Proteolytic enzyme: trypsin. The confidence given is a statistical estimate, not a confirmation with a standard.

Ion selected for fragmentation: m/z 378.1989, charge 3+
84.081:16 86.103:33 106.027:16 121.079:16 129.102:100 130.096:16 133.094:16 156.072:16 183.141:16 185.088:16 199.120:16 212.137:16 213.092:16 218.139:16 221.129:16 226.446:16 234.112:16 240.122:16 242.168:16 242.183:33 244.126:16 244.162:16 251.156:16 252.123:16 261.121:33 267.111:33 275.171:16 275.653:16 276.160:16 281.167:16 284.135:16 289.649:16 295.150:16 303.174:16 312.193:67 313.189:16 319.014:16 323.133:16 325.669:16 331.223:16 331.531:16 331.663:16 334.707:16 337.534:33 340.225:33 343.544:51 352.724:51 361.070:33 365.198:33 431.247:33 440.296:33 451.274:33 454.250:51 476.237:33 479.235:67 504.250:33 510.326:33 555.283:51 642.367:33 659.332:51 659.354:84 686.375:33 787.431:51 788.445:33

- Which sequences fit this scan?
  LHNNVTLQGH
Assignment confidence: 99%

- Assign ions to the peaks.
  156.07 is y1, 213.09 is y2, 240.12 is b4++, 251.16 is b2, 289.65 is b5++, 331.66 is b6-NH3++, 365.20 is b3, 454.25 is y4, 479.24 is b4, 555.28 is y5

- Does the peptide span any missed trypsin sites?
  There are none.

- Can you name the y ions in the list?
  y1, y2, y4 and y5.